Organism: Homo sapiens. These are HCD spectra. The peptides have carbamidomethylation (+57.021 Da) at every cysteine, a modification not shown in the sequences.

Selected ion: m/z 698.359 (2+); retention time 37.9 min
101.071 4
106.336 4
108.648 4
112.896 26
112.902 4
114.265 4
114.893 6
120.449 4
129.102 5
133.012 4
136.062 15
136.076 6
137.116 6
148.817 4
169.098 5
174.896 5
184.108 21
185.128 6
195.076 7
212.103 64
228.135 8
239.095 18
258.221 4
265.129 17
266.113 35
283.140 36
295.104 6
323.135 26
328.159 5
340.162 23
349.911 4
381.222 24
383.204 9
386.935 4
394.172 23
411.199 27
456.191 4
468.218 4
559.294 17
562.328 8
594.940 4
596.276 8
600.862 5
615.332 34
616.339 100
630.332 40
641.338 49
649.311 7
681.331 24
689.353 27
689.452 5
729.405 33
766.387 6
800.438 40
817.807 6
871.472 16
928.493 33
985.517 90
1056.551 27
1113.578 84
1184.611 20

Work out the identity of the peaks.
559.29 (y7), 630.33 (y8), 729.41 (y9), 800.44 (y10), 871.47 (y11), 928.49 (y12), 985.52 (y13), 1056.55 (y14), 1113.58 (y15), 1184.61 (y16), 641.34 (y17++), 212.10 (b2), 283.14 (b3), 340.16 (b4), 411.20 (b5), 468.22 (b6), 596.28 (b8), 766.39 (b10), 195.08 (b2-NH3), 265.13 (b3-H2O), 266.11 (b3-NH3), 323.14 (b4-NH3), 394.17 (b5-NH3), 649.31 (b9-H2O), 184.11 (a2), 383.20 (a5), 689.35 (p-H2O++), 169.10 (internal PA), 228.14 (internal VAG)

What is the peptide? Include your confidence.
NPAGAGGAAVAGAAGGAR, 99%

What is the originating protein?
Protein O-GlcNAcase (OGA, O60502), residues 41 to 58.

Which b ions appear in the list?
b2, b3, b4, b5, b6, b8 and b10.

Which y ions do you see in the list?
y7, y8, y9, y10, y11, y12, y13, y14, y15, y16 and y17.

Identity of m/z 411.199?
The m/z 411.199 peak is b5, meaning the first 5 residues (NPAGA), charge 1+.